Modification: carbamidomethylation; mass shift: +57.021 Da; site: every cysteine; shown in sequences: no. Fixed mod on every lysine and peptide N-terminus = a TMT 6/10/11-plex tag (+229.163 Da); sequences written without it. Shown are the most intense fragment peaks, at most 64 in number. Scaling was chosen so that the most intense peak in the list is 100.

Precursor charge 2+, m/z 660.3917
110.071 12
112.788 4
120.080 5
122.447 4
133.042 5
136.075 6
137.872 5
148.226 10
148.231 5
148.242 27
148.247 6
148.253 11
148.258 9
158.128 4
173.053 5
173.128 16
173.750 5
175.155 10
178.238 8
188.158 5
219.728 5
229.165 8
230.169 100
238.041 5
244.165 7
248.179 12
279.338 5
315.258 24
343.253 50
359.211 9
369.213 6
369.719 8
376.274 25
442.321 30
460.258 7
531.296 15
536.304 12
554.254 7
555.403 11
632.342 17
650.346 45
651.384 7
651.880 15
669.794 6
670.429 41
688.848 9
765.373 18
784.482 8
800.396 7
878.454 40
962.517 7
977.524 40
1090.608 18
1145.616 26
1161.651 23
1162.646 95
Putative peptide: LVLDNCK, probability 99%
Formula: C52[13C]8H104N12[15N]2O16S | Calculated monoisotopic mass: 1318.7685 Da | Error: +0.3 ppm | Backbone bonds with an ion: 6 of 6 | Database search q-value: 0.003 | Protein match: Acidic leucine-rich nuclear phosphoprotein 32 family member (SLC4A1AP, A0ABI7WUU0) | Position in protein: 141-147 | Neutral mass: 1318.769 Da | Order not fixed by the main ion series: none
Peaks accounted for:
- imm(C(cam)), 133.04
- whole tag, 230.17
- a1, 315.26
- b1, 343.25
- y1, 376.27
- b2, 442.32
- y2, 536.30
- b3, 555.40
- y3-18, 632.34
- y3, 650.35
- precursor-18^2, 651.38
- precursor-17^2, 651.88
- b4, 670.43
- y4, 765.37
- y5, 878.45
- y6, 977.52

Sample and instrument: Organism of origin: Felis catus. Protease used: trypsin. The peptides were measured on Orbitrap Fusion Lumos.